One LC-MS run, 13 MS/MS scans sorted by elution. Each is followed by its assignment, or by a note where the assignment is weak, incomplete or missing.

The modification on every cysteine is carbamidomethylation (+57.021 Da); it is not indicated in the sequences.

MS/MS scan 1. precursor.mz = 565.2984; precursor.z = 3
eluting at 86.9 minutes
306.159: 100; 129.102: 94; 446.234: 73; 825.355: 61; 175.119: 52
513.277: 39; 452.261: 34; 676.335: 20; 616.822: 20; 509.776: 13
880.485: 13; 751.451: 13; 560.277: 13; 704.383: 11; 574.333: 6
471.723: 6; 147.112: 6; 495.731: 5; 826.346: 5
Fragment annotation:
* 175.119 = y1
* 751.451 = y6
* 880.485 = y7
* 513.277 = b5
* 676.335 = b6
* 471.723 = b8++
Best match: RAGLDYHEYATLKR at M+1
ID confidence: fairly confident
Mods: none; Bond coverage: 5 of 13; Taxon: Pseudomonas putida

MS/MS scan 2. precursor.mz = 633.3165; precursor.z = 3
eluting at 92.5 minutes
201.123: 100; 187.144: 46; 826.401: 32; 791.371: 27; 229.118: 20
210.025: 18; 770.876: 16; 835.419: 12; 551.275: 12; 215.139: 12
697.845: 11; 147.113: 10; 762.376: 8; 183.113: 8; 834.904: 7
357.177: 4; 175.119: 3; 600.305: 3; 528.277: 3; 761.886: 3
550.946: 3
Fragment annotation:
* 147.113 = y1
* 528.277 = y9++
* 770.876 = y13++
* 834.904 = y14++
* 229.118 = b2
* 357.177 = b3
* 697.845 = y12-NH3++
* 762.376 = y13-NH3++
* 826.401 = y14-NH3++
* 201.123 = a2
Best match: DLQEQVEHSEIENAKK at M+1
ID confidence: leaning

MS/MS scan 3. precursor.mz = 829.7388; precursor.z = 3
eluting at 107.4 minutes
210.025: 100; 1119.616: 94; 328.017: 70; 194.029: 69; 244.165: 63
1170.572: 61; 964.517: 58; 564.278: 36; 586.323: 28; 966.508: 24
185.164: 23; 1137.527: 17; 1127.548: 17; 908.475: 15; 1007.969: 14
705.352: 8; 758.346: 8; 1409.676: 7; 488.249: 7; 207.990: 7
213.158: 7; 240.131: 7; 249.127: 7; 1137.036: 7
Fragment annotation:
* 1127.548 = y10
* 564.278 = y10++
* 1137.036 = y21++
* 213.158 = b2
* 908.475 = b9
* 185.164 = a2
Best match: VLSTAHAEVYATDGGMTTDRYVK at M+2
ID confidence: tentative

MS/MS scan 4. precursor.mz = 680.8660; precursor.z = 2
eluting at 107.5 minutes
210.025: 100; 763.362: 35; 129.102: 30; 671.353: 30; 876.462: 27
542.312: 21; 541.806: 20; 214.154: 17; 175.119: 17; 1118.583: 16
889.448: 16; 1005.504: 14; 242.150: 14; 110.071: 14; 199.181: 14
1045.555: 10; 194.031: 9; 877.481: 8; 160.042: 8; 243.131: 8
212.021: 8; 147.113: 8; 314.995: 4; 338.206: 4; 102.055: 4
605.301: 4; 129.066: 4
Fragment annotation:
* 175.119 = y1
* 605.301 = y5
* 763.362 = y7
* 876.462 = y8
* 1005.504 = y9
* 1118.583 = y10
* 242.150 = b2
* 338.206 = b3-NH3
* 214.154 = a2
* 671.353 = prec-H2O++
* 102.055 = immonium E
Best match: QLLELSANSQTR at M+1
ID confidence: confident
Mods: none; Bond coverage: 6 of 11; Taxon: Pseudomonas putida

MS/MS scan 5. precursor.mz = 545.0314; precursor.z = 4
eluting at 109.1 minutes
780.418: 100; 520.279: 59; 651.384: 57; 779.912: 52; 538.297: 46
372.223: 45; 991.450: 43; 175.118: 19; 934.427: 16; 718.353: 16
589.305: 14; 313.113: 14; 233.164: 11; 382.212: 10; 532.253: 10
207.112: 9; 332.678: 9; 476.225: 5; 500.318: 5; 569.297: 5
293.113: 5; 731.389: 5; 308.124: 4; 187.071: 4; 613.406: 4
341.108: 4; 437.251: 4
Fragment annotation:
* 372.223 = y3
* 500.318 = y4
* 613.406 = y5
* 731.389 = y13++
* 779.912 = y14++
* 520.279 = y14+++
* 569.297 = y15+++
* 341.108 = b4-H2O
Best match: GDGELFPYDKGDGNVIKPQK
ID confidence: tentative
Other candidates: GNGELFPYDKGDGNVIKPQK at M+1 [doubtful]

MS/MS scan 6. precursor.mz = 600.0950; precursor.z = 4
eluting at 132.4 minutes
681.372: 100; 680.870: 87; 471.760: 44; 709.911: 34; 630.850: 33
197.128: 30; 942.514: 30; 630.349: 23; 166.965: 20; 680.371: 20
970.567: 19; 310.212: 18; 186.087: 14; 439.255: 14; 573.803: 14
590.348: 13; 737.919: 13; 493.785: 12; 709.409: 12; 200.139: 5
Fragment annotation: -
Best match: unassigned

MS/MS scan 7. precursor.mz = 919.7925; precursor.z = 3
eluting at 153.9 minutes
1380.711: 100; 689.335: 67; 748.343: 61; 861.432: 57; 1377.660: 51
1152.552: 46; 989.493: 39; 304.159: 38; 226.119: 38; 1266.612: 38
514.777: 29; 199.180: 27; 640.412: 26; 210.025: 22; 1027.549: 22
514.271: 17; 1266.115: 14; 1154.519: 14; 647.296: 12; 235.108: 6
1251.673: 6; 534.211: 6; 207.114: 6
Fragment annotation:
* 304.159 = y2
* 534.211 = y4
* 647.296 = y5
* 748.343 = y6
* 861.432 = y7
* 989.493 = y8
* 1152.552 = y9
* 1377.660 = y11
* 689.335 = y11++
* 1266.115 = y22++
* 640.412 = b6
* 1251.673 = b12
* 1380.711 = b13
* 199.180 = a2
* 226.119 = int. PQ
* 1266.612 = y22++ M+1
Best match: ILSAVRPN(+0.98)GLNDEPQYQLTIDDER
ID confidence: leaning
Other candidates: ILSAVRPNGLN(+0.98)DEPQYQLTIDDER [doubtful]
Taxon: Pseudomonas putida

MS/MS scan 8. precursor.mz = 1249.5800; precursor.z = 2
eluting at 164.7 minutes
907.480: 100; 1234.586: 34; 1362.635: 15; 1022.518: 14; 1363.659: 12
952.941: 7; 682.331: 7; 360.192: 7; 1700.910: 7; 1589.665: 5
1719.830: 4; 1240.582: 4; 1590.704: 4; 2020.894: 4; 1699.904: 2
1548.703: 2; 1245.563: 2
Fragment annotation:
* 682.331 = y6
* 907.480 = y8
* 1022.518 = y9
* 1234.586 = y11
* 1362.635 = y13
* 1548.703 = y14
* 952.941 = y18++
* 1589.665 = b15
* 360.192 = b3-H2O
* 1245.563 = b12-NH3
Best match: YTLVDGQGNWGAPDDPKSFAAMR at M+2
ID confidence: fairly confident
Mods: none; Bond coverage: 7 of 22; Taxon: Pseudomonas putida

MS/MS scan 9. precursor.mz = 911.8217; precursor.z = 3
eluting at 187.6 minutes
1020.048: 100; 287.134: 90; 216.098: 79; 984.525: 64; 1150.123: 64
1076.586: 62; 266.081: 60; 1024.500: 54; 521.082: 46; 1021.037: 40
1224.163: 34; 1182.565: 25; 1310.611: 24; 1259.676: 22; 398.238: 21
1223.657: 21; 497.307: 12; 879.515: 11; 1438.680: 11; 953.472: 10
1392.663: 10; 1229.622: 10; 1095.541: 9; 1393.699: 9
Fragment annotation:
* 879.515 = y9
* 984.525 = y20++
* 1020.048 = y21++
* 1076.586 = y22++
* 1150.123 = y23++
* 1223.657 = y24++
* 216.098 = b2
* 287.134 = b3
* 1224.163 = y24++ M+1
Best match: SQAFFIAGTDTDVGKTTIAAGLLHAAR at M+1
ID confidence: fairly confident
Mods: none; Bond coverage: 7 of 26; Taxon: Pseudomonas putida

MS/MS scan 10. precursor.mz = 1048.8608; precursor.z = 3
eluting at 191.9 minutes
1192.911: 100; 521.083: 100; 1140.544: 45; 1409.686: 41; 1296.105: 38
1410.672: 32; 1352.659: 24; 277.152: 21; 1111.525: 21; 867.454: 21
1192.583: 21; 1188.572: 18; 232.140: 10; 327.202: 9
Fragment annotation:
* 232.140 = y2
* 1410.672 = y12
* 1296.105 = y22++
* 1352.659 = y23++
* 327.202 = b4
* 867.454 = b16++
Best match: GIGVLITDHNVRETLDICETAYIVNDGR at M+1
ID confidence: tentative

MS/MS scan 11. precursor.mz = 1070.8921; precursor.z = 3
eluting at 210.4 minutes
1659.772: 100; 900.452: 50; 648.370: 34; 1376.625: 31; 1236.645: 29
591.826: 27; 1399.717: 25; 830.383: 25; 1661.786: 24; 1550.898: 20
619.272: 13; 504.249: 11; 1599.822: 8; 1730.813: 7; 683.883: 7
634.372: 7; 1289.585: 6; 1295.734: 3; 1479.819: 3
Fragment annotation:
* 504.249 = y4
* 619.272 = y5
* 900.452 = y8
* 1289.585 = y11
* 1376.625 = y12
* 1659.772 = y15
* 830.383 = y15++
* 1730.813 = y16
* 591.826 = b11++
* 1295.734 = b12
* 648.370 = b12++
* 1550.898 = b15
Best match: PLPTLKDQFAALIAAPSVSCTQPALDQSNR at M+1
ID confidence: fairly confident
Mods: only the fixed ones; Bond coverage: 9 of 29; Taxon: Pseudomonas putida

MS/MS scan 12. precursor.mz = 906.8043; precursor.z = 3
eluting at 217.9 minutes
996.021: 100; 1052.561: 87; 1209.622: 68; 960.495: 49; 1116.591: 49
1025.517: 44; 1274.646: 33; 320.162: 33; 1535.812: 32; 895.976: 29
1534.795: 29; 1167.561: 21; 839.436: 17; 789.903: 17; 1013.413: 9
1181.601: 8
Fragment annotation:
* 789.903 = y15++
* 839.436 = y16++
* 895.976 = y17++
* 960.495 = y18++
* 996.021 = y19++
* 1052.561 = y20++
* 1116.591 = y21++
* 1209.622 = y23++
Best match: GLEGEQLAELVALRDTGCVAFGNGLK at M+1
ID confidence: fairly confident
Mods: only the fixed ones; Bond coverage: 8 of 25

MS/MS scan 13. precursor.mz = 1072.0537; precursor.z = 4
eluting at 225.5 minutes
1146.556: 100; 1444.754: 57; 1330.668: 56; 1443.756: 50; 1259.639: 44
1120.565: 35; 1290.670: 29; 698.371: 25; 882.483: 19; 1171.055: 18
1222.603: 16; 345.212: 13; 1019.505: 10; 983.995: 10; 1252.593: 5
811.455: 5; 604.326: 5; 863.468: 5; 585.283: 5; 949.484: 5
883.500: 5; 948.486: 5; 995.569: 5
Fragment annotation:
* 345.212 = y3
* 948.486 = y8
* 1019.505 = y9
* 1120.565 = y10
* 1290.670 = y12
* 1222.603 = b11
* 949.484 = b26+++
Best match: KANFADAIYLDPLTHTKIEEVGSANFFGITANNEFVTPK at M+2
ID confidence: tentative

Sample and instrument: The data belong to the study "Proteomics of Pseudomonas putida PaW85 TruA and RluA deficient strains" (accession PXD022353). This one is from Pseudomonas putida KT2440. The sample: strain: PaW85 (KT2440 isogenic); material: whole cells; genotype: truA deletion; medium: M9 glucose + casamino acids; time: mid-log phase. Digestion enzyme: trypsin. The measurements were made on LTQ Orbitrap XL.